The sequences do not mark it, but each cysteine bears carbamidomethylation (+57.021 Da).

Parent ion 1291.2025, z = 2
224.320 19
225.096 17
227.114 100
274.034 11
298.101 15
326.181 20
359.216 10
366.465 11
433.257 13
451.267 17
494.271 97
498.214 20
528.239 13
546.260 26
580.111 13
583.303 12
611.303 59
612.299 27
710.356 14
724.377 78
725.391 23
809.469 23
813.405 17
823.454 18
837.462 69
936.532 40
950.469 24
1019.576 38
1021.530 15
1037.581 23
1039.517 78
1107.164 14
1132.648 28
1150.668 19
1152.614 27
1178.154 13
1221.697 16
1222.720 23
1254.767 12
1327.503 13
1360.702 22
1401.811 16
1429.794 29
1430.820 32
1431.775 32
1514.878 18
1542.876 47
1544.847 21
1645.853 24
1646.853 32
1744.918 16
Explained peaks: 225.096: internal SH; 227.114: y2+; 326.181: y3+; 433.257: b4-H2O+; 451.267: b4+; 494.271: y5+; 498.214: internal LSHC; 583.303: a5+; 611.303: b5+; 724.377: b6+; 809.469: a7+; 823.454: y16++; 837.462: b7+; 936.532: b8+; 1019.576: b9-H2O+; 1037.581: b9+; 1039.517: y10+; 1132.648: b10-H2O+; 1150.668: b10+; 1152.614: y11+; 1178.154: b22++; 1221.697: b11+; 1360.702: y13+; 1429.794: b13+; 1514.878: a14+; 1542.876: b14+; 1544.847: y15+; 1645.853: y16+; 1646.853: y16+ M+1; 1744.918: y17+
Match: LLSHCLLVTLAAHLPAEFTPAVHA
Match confidence: confident
Modified residues: only the fixed ones | Intensity explained: 73% | Cleavages seen: 13 of 23 | Protein match: Hemoglobin subunit alpha (HBA1, P69905) | Position in protein: 101-124 | Measured neutral mass: 2580.390 Da

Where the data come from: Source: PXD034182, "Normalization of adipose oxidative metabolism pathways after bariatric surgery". This one is from Homo sapiens. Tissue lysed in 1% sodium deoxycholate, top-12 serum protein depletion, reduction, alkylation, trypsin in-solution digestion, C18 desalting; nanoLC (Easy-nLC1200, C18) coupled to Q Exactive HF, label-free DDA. The sample: material: subcutaneous abdominal adipose tissue; clinical group: morbid obesity; time: baseline (at surgery). Protein cleavage by trypsin. Instrument: Q Exactive HF, HCD.